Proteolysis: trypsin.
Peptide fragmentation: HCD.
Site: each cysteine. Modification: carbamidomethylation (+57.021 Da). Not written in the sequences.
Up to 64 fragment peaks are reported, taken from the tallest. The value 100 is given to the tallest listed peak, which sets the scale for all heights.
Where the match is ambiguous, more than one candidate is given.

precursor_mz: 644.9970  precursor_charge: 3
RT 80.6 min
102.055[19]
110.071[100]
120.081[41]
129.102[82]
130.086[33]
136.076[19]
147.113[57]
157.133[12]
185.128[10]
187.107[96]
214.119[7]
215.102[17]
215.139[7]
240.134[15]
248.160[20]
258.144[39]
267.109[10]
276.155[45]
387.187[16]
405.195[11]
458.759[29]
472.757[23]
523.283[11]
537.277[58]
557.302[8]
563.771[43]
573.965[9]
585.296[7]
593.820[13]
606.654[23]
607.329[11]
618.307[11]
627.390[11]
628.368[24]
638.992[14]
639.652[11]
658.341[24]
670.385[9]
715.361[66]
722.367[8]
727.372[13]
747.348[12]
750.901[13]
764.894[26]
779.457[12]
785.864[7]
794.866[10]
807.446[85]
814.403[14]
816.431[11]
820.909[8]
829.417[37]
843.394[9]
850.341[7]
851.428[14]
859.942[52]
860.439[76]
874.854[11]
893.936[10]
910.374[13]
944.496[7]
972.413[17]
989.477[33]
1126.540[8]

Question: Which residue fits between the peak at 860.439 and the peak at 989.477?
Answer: The gap equals 129.038 and corresponds to glutamate (E), which has a residue mass of 129.043.

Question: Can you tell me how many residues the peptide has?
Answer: Residue count: 16.

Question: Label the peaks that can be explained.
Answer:
| m/z | ion |
|---|---|
| 110.071 | imm H |
| 187.107 | a2 |
| 807.446 | b7 |
| 129.102 | y1-H2O |
| 860.439 | y7 |
| 715.361 | b12²⁺ |
| 537.277 | b9²⁺ |
| 147.113 | y1 |
| 859.942 | y14²⁺ |
| 276.155 | y2 |
| 563.771 | y9²⁺ |
| 258.144 | y2-H2O |
| 829.417 | b14²⁺ |
| 130.086 | y1-NH3 |
| 989.477 | y8 |
| 764.894 | b13²⁺ |
| 658.341 | b11²⁺ |
| 472.757 | b8²⁺ |
| 606.654 | y15³⁺ |
| 102.055 | imm E |
| 215.102 | b2 |
| 387.187 | y3-H2O |
| 851.428 | y14-NH3²⁺ |
| 638.992 | precursor-H2O³⁺ |
| 593.820 | b10²⁺ |
| 747.348 | y6 |
| 816.431 | y13²⁺ |
| 618.307 | y5 |
| 405.195 | y3 |
| 893.936 | b15²⁺ |
| 267.109 | internal HE |
| 670.385 | b6 |
| 820.909 | b14-NH3²⁺ |
| 557.302 | b5 |
| 1126.540 | y9 |
| 214.119 | internal NV |
| 944.496 | b8 |

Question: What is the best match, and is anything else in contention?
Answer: DVSVRLHHELENVEEK (99%)